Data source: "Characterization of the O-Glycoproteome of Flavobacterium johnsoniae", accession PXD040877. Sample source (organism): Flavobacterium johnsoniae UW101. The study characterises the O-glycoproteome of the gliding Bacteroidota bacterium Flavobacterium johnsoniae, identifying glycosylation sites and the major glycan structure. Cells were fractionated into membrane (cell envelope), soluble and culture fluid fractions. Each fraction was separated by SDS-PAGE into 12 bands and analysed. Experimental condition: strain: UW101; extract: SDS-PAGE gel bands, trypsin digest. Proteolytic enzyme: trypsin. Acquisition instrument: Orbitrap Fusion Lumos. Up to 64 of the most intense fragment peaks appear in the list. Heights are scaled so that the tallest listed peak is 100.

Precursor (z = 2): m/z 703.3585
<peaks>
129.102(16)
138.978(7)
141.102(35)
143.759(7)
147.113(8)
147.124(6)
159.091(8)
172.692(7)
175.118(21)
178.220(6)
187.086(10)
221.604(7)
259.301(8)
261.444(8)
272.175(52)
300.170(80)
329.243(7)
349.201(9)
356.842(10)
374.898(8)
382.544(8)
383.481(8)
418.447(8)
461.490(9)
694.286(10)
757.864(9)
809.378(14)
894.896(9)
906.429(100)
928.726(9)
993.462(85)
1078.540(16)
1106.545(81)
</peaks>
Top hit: IWISPGYGLEDR (confidence 90%)
PTMs: none
Calculated mass: 1404.7038 Da
Matched intensity: 64%
Backbone bonds with an ion: 5 of 11
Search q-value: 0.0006
Taxon: Flavobacterium johnsoniae
Measured neutral mass: 1404.702 Da
Order not fixed by the main ion series: I1-W2, G6-D11
Peaks accounted for:
<peaks>
129.102(16) none
138.978(7) none
141.102(35) none
143.759(7) none
147.113(8) none
147.124(6) none
159.091(8) Imm-W
172.692(7) none
175.118(21) y1
178.220(6) none
187.086(10) none
221.604(7) none
259.301(8) none
261.444(8) none
272.175(52) a2
300.170(80) b2
329.243(7) none
349.201(9) none
356.842(10) none
374.898(8) none
382.544(8) none
383.481(8) none
418.447(8) none
461.490(9) none
694.286(10) none
757.864(9) none
809.378(14) y7
894.896(9) none
906.429(100) y8
928.726(9) none
993.462(85) y9
1078.540(16) none
1106.545(81) y10
</peaks>